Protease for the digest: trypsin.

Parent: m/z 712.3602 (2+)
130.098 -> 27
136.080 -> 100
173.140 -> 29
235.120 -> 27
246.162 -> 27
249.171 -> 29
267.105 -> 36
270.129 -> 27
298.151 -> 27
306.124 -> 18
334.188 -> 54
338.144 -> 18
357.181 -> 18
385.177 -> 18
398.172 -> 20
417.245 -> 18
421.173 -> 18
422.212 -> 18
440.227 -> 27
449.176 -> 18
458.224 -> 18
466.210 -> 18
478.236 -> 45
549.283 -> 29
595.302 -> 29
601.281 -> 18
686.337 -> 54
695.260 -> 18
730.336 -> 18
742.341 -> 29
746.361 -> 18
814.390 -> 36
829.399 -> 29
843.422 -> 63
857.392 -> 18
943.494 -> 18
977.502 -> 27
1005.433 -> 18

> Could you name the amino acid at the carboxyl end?
Lysine, K.

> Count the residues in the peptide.
Its length is 12 residues.

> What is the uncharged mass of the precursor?
Taking the proton mass 1.00728 off the m/z and then multiplying by 2 gives 1422.706 Da.

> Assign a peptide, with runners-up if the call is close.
{"IGYLYQHAETTK": "very high, 99%"}

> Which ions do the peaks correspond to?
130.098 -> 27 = unknown
136.080 -> 100 = unknown
173.140 -> 29 = unknown
235.120 -> 27 = unknown
246.162 -> 27 = unknown
249.171 -> 29 = unknown
267.105 -> 36 = unknown
270.129 -> 27 = unknown
298.151 -> 27 = unknown
306.124 -> 18 = unknown
334.188 -> 54 = b3+
338.144 -> 18 = internal HAE
357.181 -> 18 = unknown
385.177 -> 18 = unknown
398.172 -> 20 = unknown
417.245 -> 18 = unknown
421.173 -> 18 = unknown
422.212 -> 18 = unknown
440.227 -> 27 = unknown
449.176 -> 18 = unknown
458.224 -> 18 = unknown
466.210 -> 18 = unknown
478.236 -> 45 = y4+
549.283 -> 29 = y5+
595.302 -> 29 = unknown
601.281 -> 18 = unknown
686.337 -> 54 = y6+
695.260 -> 18 = unknown
730.336 -> 18 = unknown
742.341 -> 29 = unknown
746.361 -> 18 = unknown
814.390 -> 36 = y7+
829.399 -> 29 = unknown
843.422 -> 63 = unknown
857.392 -> 18 = b7-H2O+
943.494 -> 18 = unknown
977.502 -> 27 = y8+
1005.433 -> 18 = unknown